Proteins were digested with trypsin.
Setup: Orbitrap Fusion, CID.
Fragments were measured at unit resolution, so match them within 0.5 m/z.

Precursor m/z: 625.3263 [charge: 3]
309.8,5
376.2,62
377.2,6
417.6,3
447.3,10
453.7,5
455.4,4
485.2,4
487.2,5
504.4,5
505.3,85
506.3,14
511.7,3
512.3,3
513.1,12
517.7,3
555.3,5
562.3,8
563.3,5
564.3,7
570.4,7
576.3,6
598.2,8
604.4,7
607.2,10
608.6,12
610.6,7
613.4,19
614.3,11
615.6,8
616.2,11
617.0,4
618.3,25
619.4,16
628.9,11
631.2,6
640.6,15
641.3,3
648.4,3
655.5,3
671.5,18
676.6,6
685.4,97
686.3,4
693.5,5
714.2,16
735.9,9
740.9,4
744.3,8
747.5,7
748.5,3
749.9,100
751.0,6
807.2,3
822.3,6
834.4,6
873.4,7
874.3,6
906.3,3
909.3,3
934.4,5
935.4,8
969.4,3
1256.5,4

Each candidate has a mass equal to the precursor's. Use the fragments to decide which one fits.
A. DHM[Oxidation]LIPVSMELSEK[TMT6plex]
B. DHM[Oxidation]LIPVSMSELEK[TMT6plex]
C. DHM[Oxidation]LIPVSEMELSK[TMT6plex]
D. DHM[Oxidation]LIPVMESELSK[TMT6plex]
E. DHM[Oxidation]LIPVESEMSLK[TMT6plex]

Answer: B
Matching b and y ions: 12 for A, 17 for B, 7 for C, 5 for D and 6 for E.

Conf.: good
Other possibilities: DHMLIP[Oxidation]VSMSELEK[TMT6plex] (speculative)
Labelled peaks (first sequence): 376.2: y1 +K[TMT6plex]; 505.3: y2 +E; 618.3: y3 +L; 747.5: y4 +E; 834.4: y5 +S; 576.3: y8++ +VSM; 513.1: b4; 822.3: b7 +IPV; 909.3: b8 +S; 455.4: b8++; 564.3: b10++ +MS; 1256.5: b11 +E; 628.9: b11++; 685.4: b12++ +L; 749.9: b13++ +E; 487.2: y2-H2O; 616.2: y9-NH3++ or y9-H2O++; 377.2: y1 13C; 506.3: y2 13C; 748.5: y4 13C